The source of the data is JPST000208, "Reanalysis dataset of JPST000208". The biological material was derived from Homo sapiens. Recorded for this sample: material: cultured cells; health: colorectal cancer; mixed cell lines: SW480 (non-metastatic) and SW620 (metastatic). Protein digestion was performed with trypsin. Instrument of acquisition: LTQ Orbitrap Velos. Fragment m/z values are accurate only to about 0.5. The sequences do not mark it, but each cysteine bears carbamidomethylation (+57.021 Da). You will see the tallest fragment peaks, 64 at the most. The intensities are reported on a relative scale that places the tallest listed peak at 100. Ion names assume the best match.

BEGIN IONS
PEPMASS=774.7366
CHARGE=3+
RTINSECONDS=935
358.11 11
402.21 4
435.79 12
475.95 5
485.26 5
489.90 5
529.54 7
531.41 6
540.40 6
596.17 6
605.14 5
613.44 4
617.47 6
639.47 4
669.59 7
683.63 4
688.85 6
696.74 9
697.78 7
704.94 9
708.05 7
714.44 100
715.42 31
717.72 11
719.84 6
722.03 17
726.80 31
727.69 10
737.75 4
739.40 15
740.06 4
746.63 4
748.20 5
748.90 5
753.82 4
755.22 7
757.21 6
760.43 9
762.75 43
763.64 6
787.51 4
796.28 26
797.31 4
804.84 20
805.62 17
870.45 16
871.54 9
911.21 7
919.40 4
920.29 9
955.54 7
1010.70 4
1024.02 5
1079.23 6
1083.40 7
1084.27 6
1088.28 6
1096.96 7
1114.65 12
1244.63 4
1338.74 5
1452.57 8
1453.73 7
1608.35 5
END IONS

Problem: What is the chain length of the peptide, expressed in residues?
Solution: 22 residues in total.

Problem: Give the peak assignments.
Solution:
402.21 → y3 +VQR
617.47 → y5 +SK
714.44 → y6 +P
358.11 → y6 2+
870.45 → y8 +GV
435.79 → y8 2+
1114.65 → y10 +ED
919.40 → y18 2+
485.26 → b4
639.47 → b6 +PG
489.90 → b10 2+
540.40 → b11 2+ +T
669.59 → b13 2+ +EE
1452.57 → b14 +D
726.80 → b14 2+
804.84 → b16 2+ +GV
717.72 → b14-H2O 2+
715.42 → y6 isotope
871.54 → y8 isotope
1453.73 → b14 isotope

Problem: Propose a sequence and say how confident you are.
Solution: RKEAPGPNGATEEDGVPSKVQR
Match confidence: confident, 99%

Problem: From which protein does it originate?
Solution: Choline-phosphate cytidylyltransferase A (PCYT1A, P49585), residues 15 to 36.

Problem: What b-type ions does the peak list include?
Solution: b4, b6, b10, b11, b13, b14 and b16.

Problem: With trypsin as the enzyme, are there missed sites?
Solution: 3: after R1, K2 and K19.

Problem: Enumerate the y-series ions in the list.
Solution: y3, y5, y6, y8, y10 and y18.